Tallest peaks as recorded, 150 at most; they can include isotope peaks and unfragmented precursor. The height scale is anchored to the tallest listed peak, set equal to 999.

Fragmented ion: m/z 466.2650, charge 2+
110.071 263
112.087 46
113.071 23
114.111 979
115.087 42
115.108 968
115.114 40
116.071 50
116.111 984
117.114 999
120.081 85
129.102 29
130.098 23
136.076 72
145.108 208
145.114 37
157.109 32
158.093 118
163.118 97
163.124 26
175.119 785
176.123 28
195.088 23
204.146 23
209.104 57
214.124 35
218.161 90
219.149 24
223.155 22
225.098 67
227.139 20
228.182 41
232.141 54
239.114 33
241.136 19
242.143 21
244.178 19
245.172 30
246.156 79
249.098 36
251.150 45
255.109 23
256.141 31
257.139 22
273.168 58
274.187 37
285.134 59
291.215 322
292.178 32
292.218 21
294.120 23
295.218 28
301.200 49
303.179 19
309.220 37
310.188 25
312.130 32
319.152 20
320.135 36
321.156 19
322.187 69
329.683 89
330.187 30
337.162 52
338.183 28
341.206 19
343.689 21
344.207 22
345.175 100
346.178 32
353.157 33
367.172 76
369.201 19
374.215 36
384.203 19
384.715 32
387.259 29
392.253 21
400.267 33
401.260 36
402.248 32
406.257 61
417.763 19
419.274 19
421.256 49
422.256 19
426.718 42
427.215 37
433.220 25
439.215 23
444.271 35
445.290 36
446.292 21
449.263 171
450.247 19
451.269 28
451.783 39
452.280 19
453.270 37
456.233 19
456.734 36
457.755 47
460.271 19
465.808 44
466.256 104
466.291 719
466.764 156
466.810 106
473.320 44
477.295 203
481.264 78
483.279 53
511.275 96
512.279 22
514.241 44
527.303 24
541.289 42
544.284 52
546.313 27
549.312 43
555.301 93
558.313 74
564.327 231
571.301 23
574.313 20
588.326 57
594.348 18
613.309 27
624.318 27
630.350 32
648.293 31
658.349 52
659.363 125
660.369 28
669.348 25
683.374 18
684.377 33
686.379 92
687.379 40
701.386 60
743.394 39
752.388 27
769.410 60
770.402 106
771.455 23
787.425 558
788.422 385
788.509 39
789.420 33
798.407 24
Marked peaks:
- 175.12: y1 +R
- 246.16: y2 +A
- 303.18: y3 +G
- 588.33: y5 +ER
- 659.36: y6 +A
- 273.17: b1 +[iTRAQ4plex]-Q
- 344.21: b2 +A
- 686.38: b5 +ERG
- 343.69: b5 2+
- 157.11: y1-H2O
- 158.09: y1-NH3
- 571.30: y5-NH3
- 669.35: b5-NH3
- 245.17: a1
- 457.76: prec-NH3 2+
- 112.09: immonium R-NH3
- 145.11: cleaved tag
- 114.11: reporter ion
- 115.11: reporter ion
- 115.11: reporter ion
- 116.11: reporter ion
- 117.11: reporter ion
- 176.12: y1 isotope
- 660.37: y6 isotope
- 687.38: b5 isotope
Shortlist:
  [iTRAQ4plex]-QAERGAR (0.85)
  none of these (0.15)
Mods: an iTRAQ 4-plex tag on the N-terminus
Molecular formula: C34[13C]3H66N15[15N]O12
Calculated monoisotopic mass: 930.5117 Da
Precursor error: +4.0 ppm
Matched intensity: 43%
Bond coverage: 5 of 6
Protein: Cell death regulator Aven (Aven, Q9D9K3)
Protein positions: 2-8
Species: Mus musculus

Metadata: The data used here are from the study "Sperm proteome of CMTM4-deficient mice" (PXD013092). The origin of the sample is Mus musculus. Conditions of this sample: material: sperm; itraq mix: Cmtm4 knockout and wild type. Digestion of the proteins employed trypsin. Mass spectrometer: Q Exactive.